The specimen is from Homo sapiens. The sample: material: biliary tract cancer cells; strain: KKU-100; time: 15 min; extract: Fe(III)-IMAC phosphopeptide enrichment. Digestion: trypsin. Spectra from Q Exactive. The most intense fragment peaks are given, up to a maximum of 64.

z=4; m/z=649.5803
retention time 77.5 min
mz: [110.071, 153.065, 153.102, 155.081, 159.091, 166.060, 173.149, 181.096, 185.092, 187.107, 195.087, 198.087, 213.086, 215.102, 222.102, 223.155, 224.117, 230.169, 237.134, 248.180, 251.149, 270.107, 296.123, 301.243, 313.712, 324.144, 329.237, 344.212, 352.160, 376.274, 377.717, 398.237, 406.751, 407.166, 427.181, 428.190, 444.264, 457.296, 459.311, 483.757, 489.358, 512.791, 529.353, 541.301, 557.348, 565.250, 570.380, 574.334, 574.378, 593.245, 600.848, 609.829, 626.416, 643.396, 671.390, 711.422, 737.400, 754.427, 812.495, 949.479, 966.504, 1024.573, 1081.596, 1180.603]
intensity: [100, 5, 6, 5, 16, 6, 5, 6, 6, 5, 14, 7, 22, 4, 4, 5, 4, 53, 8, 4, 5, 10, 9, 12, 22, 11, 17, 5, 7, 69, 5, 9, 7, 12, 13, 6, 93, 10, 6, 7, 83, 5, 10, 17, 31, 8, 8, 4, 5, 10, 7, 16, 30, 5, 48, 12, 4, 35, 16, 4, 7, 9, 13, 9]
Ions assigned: imm. H at 110.071, GP internal at 155.081, imm. W at 159.091, PD-CO internal at 185.092, DV-CO internal at 187.107, HG internal at 195.087, PD internal at 213.086, DV internal at 215.102, HL-CO internal at 223.155, whole tag at 230.169, VH internal at 237.134, HL internal at 251.149, GPD internal at 270.107, a1+ at 301.243, y3++ at 313.712, WH internal at 324.144, b1+ at 329.237, DVH internal at 352.160, y1+ at 376.274, y4-NH3++ at 398.237, y4++ at 406.751, HGPD internal at 407.166, PDVD internal at 427.181, b2+ at 444.264, y2+ at 489.358, y6++ at 512.791, a3+ at 529.353, y7++ at 541.301, b3+ at 557.348, y8++ at 609.829, y3+ at 626.416, a4+ at 643.396, b4+ at 671.390, b5-H3PO4+ at 754.427, y4+ at 812.495, b7-H3PO4+ at 966.504, y6+ at 1024.573, y7+ at 1081.596, b9-H3PO4+ at 1180.603
Proposed sequence: (+229.16)-VDINT(+79.97)PDVDVHGPDWHLK(+229.16)
Confidence: almost certain, 99%
Other contenders: none
Modified residues: a TMT 6/10/11-plex tag on the N-terminus, phosphorylation on T5 and a TMT 6/10/11-plex tag on K18 | Chemical formula: C108[13C]8H178N27[15N]2O36P | Theoretical neutral mass: 2594.2936 Da | Precursor mass error: -0.6 ppm | Share of listed intensity explained: 85% | From protein: Neuroblast differentiation-associated protein AHNAK (AHNAK, Q09666) | Position in protein: 4762-4779 | Species: Homo sapiens | Observed mass: 2594.292 Da | Stretches of unproven order: T5-V10, P13-D14